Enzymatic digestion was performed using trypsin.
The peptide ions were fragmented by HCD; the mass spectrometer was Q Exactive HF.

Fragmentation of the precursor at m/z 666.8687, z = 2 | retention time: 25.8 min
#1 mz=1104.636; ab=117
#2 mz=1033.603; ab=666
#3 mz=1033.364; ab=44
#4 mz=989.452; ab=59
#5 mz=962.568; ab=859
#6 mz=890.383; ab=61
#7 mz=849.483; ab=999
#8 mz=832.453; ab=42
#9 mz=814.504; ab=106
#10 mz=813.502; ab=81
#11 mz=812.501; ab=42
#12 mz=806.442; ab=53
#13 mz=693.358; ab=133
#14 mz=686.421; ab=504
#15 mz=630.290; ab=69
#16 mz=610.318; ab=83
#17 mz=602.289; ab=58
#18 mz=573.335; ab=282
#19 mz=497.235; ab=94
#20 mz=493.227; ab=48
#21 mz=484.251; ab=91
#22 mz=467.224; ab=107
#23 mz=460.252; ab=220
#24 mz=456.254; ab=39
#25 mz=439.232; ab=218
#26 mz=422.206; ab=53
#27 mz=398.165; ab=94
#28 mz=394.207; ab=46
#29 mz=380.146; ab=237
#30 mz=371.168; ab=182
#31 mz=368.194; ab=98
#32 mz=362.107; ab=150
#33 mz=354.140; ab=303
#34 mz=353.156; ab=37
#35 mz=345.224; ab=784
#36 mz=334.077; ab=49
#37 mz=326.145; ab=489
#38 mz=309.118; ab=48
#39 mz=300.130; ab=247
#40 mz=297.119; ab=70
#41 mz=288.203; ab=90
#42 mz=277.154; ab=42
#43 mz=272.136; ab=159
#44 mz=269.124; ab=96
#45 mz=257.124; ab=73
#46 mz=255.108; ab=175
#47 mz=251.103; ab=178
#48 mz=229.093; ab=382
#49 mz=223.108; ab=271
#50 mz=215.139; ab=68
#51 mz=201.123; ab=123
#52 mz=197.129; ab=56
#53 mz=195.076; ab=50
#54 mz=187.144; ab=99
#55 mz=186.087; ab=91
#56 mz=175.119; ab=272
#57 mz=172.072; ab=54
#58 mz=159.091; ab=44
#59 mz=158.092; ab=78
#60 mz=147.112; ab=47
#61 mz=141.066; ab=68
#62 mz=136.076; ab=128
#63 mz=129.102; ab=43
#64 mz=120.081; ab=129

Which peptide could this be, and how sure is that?
GGNAALYLLDGLR (confidence 0.99)

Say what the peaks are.
175.12 -> y1 | 288.20 -> y2 | 345.22 -> y3 | 460.25 -> y4 | 573.34 -> y5 | 686.42 -> y6 | 849.48 -> y7 | 962.57 -> y8 | 1033.60 -> y9 | 1104.64 -> y10 | 229.09 -> b3 | 300.13 -> b4 | 371.17 -> b5 | 484.25 -> b6 | 158.09 -> y1-17 | 832.45 -> y7-17 | 353.16 -> b5-18 | 354.14 -> b5-17 | 467.22 -> b6-17 | 630.29 -> b7-17 | 272.14 -> a4 | 456.25 -> a6 | 172.07 -> int. GN | 186.09 -> int. NA | 257.12 -> int. NAA | 277.15 -> int. LY | 136.08 -> immonium Y

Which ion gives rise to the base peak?
The signal at m/z 849.483 is annotated y7: the last 7 residues (YLLDGLR), charge 1+.

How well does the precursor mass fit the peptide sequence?
Expected m/z 666.8672; deviation +2.3 ppm.

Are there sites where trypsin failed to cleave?
Count: 0.

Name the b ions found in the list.
b3, b4, b5 and b6.